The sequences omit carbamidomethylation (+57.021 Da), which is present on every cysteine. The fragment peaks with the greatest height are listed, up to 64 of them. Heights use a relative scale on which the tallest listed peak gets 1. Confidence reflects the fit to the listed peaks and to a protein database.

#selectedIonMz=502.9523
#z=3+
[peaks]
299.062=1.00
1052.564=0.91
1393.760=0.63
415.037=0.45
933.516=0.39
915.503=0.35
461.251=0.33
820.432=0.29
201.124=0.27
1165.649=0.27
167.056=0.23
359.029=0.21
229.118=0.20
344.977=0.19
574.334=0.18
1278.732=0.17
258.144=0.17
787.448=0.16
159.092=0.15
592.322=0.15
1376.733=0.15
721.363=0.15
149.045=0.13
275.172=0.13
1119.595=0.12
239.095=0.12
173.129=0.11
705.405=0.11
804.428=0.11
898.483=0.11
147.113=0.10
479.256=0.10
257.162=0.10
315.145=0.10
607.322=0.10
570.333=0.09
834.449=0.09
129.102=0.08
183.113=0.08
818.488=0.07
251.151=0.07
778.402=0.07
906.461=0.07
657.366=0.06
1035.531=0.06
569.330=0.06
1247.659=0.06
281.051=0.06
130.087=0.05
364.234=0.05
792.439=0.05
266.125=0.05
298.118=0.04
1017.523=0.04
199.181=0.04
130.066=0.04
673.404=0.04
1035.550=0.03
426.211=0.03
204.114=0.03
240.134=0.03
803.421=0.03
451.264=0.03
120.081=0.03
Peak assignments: y1 at 147.113; y2 at 275.172; y3 at 461.251; y4 at 574.334; y5 at 673.404; y6 at 787.448; y7 at 915.503; y8 at 1052.564; y9 at 1165.649; y10 at 1278.732; y11 at 1393.760; b2 at 229.118; b7 at 834.449; b8 at 933.516; y1-18 at 129.102; y1-17 at 130.087; y2-18 at 257.162; y2-17 at 258.144; y7-17 at 898.483; y8-17 at 1035.531; y11-17 at 1376.733; a2 at 201.124; internal IH at 251.151; internal HQ at 266.125; internal WQ at 315.145; internal IIH at 364.234; Imm-W at 159.092
Rank 1: IDIIHQNVIWQK 99%
Modifications: none | Formula: C70H111N19O18 | Theoretical neutral mass: 1505.8354 Da | Bond coverage: 11 of 11 | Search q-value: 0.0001 | From protein: Large ribosomal subunit protein uL4m (LOC113497612, A0A7E5VXE2) | Residues: 86-97 | Species: Trichoplusia ni | Order not fixed by the main ion series: none

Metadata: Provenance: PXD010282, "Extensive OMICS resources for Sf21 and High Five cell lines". Species in the dataset: Spodoptera frugiperda and Trichoplusia ni. The sample: strain: High Five; material: cells; extract: tryptic peptides, high pH reversed-phase prefractionated; method: MaxQuant Andromeda peak list, HCD FTMS. The proteins were cleaved with trypsin. Charge deconvolution was applied to those fragments whose charge was readable.